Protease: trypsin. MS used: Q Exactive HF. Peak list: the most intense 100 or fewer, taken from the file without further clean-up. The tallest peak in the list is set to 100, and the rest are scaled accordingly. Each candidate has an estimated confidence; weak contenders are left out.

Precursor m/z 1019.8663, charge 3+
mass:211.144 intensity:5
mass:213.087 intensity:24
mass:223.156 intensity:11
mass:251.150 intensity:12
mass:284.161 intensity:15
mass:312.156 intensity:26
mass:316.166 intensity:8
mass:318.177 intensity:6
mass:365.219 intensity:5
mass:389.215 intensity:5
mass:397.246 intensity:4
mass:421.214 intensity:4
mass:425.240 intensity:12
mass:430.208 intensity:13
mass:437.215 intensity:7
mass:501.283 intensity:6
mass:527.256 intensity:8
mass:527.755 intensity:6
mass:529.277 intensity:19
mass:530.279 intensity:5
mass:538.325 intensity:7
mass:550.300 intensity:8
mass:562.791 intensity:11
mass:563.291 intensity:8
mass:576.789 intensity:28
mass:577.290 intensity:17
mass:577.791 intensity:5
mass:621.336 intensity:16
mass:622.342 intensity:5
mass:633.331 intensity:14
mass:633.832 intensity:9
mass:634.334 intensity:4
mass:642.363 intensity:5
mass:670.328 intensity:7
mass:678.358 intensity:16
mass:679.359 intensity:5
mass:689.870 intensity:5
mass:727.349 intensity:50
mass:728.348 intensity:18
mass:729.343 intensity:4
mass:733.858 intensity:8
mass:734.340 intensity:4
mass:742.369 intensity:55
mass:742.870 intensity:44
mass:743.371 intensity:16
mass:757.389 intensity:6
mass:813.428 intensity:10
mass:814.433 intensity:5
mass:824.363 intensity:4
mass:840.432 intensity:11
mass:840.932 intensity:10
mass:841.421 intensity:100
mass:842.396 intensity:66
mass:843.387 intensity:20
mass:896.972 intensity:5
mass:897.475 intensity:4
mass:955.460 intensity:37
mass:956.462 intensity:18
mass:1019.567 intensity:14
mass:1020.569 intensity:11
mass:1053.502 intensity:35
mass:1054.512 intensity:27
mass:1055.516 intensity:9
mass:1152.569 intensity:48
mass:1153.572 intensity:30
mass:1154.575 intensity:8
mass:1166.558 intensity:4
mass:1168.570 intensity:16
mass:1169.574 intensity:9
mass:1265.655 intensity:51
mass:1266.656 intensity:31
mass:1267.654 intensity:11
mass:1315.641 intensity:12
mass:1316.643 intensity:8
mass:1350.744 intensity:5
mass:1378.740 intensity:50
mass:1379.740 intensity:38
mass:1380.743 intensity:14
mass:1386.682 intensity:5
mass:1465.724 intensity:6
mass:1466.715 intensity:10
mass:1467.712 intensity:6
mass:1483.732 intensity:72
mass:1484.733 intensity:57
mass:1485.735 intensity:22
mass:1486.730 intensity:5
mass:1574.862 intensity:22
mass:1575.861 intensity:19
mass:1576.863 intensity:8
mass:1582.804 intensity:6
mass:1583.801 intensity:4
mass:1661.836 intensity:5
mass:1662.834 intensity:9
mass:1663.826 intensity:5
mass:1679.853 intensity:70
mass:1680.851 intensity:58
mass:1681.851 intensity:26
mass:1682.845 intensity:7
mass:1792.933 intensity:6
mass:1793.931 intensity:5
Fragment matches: 211.144 internal LP, 213.087 internal PD, 223.156 a2, 251.150 b2, 312.156 internal PDV, 316.166 internal PAF, 318.177 y3, 365.219 internal PVPA, 389.215 y4, 421.214 b8(2+), 425.240 internal PDVL, 430.208 internal PAFN, 437.215 b4, 527.256 b10(2+), 527.755 b10(2+)+i, 529.277 internal PAFNV, 530.279 internal PAFNV+i, 538.325 internal PDVLL, 550.300 b5, 576.789 b11(2+), 577.290 b11(2+)+i, 577.791 b11(2+)+2i, 621.336 b6, 622.342 b6+i, 633.331 b12(2+), 633.832 b12(2+)+i, 634.334 b12(2+)+2i, 642.363 internal PAFNVI, 670.328 y7, 678.358 b7, 679.359 b7+i, 689.870 b13(2+), 727.349 y8, 728.348 y8+i, 733.858 y15-17(2+), 742.369 y15(2+), 742.870 y15(2+)+i, 743.371 y15(2+)+2i, 813.428 a8, 814.433 a8+i, 824.363 y9-18, 840.432 y17(2+), 840.932 y17(2+)+i, 841.421 b8, 896.972 y18(2+), 897.475 y18(2+)+i, 955.460 y10, 956.462 y10+i, 1053.502 b10, 1054.512 b10+i, 1055.516 b10+2i, 1152.569 b11, 1153.572 b11+i, 1154.575 b11+2i, 1168.570 y12, 1169.574 y12+i, 1265.655 b12, 1266.656 b12+i, 1267.654 b12+2i, 1315.641 y13, 1316.643 y13+i, 1350.744 a13, 1378.740 b13, 1379.740 b13+i, 1380.743 b13+2i, 1386.682 y14, 1465.724 y15-18, 1466.715 y15-17, 1467.712 y15-17+i, 1483.732 y15, 1484.733 y15+i, 1485.735 y15+2i, 1486.730 y15+3i, 1574.862 b15, 1575.861 b15+i, 1576.863 b15+2i, 1582.804 y16, 1583.801 y16+i, 1661.836 y17-18, 1662.834 y17-17, 1663.826 y17-17+i, 1679.853 y17, 1680.851 y17+i, 1681.851 y17+2i, 1682.845 y17+3i, 1792.933 y18, 1793.931 y18+i
ID: HIADLAGYPDVLLPVPAFNVIN(deam)GGSHAGNK - 0.99
Mods: deamidation on N22
Error: +1.7 ppm
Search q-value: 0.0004
Residues the ladder does not order: H1-I2, A3-D4, P9-D10, N19-V20, I21-N22, G24-H26, G28-K30